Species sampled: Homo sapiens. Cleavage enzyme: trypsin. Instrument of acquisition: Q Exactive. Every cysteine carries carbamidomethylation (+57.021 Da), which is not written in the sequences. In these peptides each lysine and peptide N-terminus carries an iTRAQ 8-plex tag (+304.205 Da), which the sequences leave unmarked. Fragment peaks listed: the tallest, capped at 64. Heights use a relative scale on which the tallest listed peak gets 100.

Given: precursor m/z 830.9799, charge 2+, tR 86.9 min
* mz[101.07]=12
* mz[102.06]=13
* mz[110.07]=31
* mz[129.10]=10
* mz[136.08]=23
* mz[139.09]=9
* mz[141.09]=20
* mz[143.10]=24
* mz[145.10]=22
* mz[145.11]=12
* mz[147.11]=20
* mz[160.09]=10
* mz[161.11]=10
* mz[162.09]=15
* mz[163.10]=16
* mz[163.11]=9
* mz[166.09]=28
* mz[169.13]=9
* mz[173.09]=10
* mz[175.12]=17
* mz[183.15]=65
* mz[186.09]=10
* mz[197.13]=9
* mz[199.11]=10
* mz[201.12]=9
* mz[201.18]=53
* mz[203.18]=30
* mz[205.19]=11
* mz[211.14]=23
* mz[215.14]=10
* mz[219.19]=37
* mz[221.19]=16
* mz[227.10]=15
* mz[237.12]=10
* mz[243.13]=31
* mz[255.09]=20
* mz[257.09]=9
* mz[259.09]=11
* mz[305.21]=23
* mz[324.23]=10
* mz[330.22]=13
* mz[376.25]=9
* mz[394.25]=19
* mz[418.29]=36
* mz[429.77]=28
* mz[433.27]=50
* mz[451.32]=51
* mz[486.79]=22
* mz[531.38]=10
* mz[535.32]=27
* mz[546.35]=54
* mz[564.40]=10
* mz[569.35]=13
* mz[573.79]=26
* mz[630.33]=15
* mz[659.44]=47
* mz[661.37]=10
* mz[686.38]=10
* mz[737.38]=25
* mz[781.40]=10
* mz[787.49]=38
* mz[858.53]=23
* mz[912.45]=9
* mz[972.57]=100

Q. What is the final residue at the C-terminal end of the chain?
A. Phenylalanine [F].

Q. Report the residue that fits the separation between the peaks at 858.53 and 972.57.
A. A residue mass of 114.04, that of asparagine (N), matches the observed gap of 114.04.

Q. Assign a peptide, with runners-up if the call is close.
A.
1. QLLQANPILEAF	90%
2. QIIQANPLLEAF	10%
Leucine and isoleucine cannot be told apart here.

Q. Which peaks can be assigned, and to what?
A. 972.57 [b6], 546.35 [b2], 433.27 [b1], 659.44 [b3], 787.49 [b4], 166.09 [y1], 305.21 [tag ion], 858.53 [b5], 102.06 [E immonium], 101.07 [Q immonium], 237.12 [y2], 324.23 [internal PIL]

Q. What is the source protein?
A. Myosin-11 (MYH11, P35749), residues 217 to 228 (shared; other genes: 3).

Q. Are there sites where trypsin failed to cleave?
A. None present.

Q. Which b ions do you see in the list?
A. b1, b2, b3, b4, b5 and b6.

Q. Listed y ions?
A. y1 and y2.